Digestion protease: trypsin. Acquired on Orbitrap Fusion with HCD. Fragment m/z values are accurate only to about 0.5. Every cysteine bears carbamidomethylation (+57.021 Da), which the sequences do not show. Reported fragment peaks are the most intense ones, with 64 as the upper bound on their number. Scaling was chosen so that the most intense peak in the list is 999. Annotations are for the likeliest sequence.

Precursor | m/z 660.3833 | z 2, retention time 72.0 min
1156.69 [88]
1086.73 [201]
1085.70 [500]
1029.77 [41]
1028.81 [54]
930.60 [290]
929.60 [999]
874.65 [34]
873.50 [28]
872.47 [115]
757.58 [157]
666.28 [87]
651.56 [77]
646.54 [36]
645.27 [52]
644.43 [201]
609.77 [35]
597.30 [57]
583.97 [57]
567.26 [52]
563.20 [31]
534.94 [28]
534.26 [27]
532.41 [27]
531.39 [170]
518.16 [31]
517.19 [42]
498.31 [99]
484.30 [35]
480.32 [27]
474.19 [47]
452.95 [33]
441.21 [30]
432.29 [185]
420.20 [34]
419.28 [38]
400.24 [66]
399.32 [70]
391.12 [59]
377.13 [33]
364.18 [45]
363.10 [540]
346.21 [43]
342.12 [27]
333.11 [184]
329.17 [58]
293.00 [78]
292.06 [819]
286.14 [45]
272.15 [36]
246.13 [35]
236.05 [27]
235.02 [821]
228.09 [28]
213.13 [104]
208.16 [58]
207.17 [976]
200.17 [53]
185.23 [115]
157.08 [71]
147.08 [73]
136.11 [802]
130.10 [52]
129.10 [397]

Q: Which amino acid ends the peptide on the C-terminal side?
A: Lysine [K].

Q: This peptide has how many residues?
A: Length: 13 residues.

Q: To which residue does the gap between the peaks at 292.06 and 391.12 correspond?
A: The spacing of 99.06 matches valine (V), whose residue mass is 99.07.

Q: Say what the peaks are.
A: 147.08 -> y1+ | 246.13 -> y2+ | 333.11 -> y3+ | 432.29 -> y4+ | 531.39 -> y5+ | 644.43 -> y6+ | 757.58 -> y7+ | 872.47 -> y8+ | 929.60 -> y9+ | 1085.70 -> y11+ | 1156.69 -> y12+ | 235.02 -> b2+ | 292.06 -> b3+ | 391.12 -> b4+ | 563.20 -> b6+ | 129.10 -> y1-H2O+ | 228.09 -> y2-H2O+ | 207.17 -> a2+ | 363.10 -> a4+ | 651.56 -> precursor-H2O++ | 532.41 -> y5+ isotope | 645.27 -> y6+ isotope | 873.50 -> y8+ isotope | 930.60 -> y9+ isotope | 1086.73 -> y11+ isotope

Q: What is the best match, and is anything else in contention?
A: {"YAGVGDIIVVSVK": "99%"}

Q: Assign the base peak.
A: m/z 929.60 is y9+: the last 9 residues (GDIIVVSVK), charge 1+.

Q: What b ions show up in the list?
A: b2, b3, b4 and b6.

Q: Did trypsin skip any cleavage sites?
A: No missed cleavages.

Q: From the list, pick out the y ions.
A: y1, y2, y3, y4, y5, y6, y7, y8, y9, y11 and y12.